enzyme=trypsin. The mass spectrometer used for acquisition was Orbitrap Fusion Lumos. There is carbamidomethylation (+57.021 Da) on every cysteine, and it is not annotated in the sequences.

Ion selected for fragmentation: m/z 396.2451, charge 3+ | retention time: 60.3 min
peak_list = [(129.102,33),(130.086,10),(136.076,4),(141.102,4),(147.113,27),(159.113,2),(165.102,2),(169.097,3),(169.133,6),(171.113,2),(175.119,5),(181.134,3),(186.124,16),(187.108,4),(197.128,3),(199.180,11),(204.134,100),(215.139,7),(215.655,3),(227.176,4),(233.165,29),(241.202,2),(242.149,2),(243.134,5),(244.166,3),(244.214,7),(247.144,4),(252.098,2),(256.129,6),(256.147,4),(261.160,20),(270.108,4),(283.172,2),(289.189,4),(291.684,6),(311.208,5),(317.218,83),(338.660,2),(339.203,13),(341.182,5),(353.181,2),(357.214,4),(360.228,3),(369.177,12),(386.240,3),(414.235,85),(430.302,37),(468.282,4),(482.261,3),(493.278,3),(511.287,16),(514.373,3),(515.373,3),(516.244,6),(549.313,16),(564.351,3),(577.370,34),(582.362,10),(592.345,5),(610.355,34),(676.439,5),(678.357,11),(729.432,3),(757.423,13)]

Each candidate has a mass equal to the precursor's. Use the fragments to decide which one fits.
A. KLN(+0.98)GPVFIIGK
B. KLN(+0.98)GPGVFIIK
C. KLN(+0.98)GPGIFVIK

Option: A; peptide: KLN(+0.98)GPVFIIGK. For the b and y ions, the match counts are 15 for A, 6 for B and 6 for C.

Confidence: 98%
Assigned peaks:
* 129.102 = y1-H2O+
* 130.086 = y1-NH3+
* 147.113 = y1+
* 159.113 = y3++
* 169.133 = internal-PV-CO
* 171.113 = internal-IG
* 186.124 = y2-H2O+
* 187.108 = y2-NH3+
* 197.128 = internal-PV
* 199.180 = internal-II-CO
* 204.134 = y2+
* 215.655 = y4++
* 227.176 = internal-II
* 233.165 = internal-FI-CO
* 247.144 = b5-H2O++
* 256.147 = b5++
* 261.160 = internal-FI
* 270.108 = internal-N(+0.98)GP
* 289.189 = y5++
* 317.218 = y3+
* 339.203 = b3-H2O+
* 357.214 = b3+
* 360.228 = internal-VFI
* 369.177 = internal-N(+0.98)GPV
* 386.240 = a4+
* 414.235 = b4+
* 430.302 = y4+
* 493.278 = b5-H2O+
* 511.287 = b5+
* 577.370 = y5+
* 582.362 = a6+
* 592.345 = b6-H2O+
* 610.355 = b6+
* 676.439 = y6+
* 729.432 = a7+
* 757.423 = b7+